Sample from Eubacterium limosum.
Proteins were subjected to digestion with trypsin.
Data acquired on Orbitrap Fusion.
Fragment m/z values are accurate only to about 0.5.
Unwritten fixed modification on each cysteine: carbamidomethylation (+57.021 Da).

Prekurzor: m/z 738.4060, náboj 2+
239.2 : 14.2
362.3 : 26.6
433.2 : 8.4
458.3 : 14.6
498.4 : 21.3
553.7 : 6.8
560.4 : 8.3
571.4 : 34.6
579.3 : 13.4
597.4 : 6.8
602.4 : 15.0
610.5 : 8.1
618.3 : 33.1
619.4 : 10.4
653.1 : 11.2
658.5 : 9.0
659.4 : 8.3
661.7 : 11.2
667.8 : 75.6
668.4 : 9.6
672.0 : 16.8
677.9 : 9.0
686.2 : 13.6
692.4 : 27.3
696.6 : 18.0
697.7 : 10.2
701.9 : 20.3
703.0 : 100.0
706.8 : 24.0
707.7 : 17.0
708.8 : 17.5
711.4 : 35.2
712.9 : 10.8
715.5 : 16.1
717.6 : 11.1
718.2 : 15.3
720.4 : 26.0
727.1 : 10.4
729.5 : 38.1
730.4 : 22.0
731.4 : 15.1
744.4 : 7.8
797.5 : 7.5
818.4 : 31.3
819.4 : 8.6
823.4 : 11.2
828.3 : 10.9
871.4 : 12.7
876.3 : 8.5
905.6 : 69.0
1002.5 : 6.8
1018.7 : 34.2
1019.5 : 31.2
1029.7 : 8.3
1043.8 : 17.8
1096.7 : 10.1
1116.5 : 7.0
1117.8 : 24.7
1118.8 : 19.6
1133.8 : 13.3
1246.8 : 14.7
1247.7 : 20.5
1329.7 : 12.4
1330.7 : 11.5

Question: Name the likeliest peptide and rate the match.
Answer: TKEVLSSLNAASQK, secure, 99%

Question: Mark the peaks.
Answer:
* 905.6 = y9
* 729.5 = prec-H2O^2
* 571.4 = b5
* 1018.7 = y10
* 618.3 = y6
* 818.4 = y8
* 362.3 = y3
* 1117.8 = y11
* 1118.8 = y11 iso1
* 1043.8 = b10
* 1246.8 = y12
* 458.3 = b4
* 1329.7 = b13
* 1330.7 = b13 iso1
* 619.4 = y6 iso1
* 1096.7 = b11-H2O
* 658.5 = b6
* 819.4 = y8 iso1
* 433.2 = y4
* 553.7 = b5-H2O

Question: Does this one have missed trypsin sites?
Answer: 1 missed, following K2.

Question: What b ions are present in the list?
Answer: b4, b5, b6, b10 and b13.

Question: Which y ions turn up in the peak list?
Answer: y3, y4, y6, y8, y9, y10, y11 and y12.

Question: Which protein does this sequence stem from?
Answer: Phosphoribosylformylglycinamidine synthase (B2M23_13550, A0AAC9QVH2), residues 636 to 649 (not unique: other genes encoding it, 2).